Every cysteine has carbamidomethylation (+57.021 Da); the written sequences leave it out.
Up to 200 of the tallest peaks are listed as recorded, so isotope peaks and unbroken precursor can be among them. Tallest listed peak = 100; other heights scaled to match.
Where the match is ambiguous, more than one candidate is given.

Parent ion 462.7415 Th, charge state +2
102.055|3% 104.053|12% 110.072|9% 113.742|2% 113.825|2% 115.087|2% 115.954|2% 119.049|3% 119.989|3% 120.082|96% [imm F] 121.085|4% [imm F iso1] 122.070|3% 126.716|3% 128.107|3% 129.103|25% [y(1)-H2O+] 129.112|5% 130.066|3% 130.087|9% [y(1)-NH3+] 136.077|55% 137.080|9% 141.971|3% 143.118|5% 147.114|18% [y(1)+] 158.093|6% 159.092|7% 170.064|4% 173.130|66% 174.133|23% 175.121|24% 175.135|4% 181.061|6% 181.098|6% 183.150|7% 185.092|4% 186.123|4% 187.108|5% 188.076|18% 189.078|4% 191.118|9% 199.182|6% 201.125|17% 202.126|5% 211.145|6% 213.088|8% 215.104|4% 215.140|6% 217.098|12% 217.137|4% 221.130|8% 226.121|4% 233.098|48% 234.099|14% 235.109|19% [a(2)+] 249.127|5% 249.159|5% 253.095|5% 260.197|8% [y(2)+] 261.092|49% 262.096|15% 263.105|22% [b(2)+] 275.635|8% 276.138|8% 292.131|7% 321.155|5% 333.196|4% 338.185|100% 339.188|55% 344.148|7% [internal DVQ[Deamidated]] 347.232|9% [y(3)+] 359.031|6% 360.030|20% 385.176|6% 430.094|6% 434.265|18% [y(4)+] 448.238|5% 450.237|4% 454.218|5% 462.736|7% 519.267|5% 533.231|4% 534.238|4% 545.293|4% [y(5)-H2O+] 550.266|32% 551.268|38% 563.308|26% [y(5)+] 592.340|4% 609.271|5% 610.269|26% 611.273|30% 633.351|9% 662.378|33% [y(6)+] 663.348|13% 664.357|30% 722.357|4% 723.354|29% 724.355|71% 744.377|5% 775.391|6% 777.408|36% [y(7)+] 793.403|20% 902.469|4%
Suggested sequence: FDVQ[Deamidated]SSLK
Match confidence: confident, 99%
PTMs: deamidation on Q4
Calculated mass: 923.4600 Da
Matched intensity: 23%
Bonds covered: 7 of 7
From protein: Tripeptidyl-peptidase 2 (TPP2, P29144)
Protein positions: 773-780
Taxon: Homo sapiens
Observed mass: 923.468 Da
Residues whose order the peaks leave open: none

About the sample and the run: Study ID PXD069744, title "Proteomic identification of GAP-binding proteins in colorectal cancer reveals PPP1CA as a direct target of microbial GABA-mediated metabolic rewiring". Sample species: Homo sapiens. The sample: strain: RKO; material: cell lysate; health: colorectal cancer; treatment: glyceraldehyde 3-phosphate. The proteins were cleaved with trypsin. MS instrument: Orbitrap Fusion Lumos | fragmentation: HCD.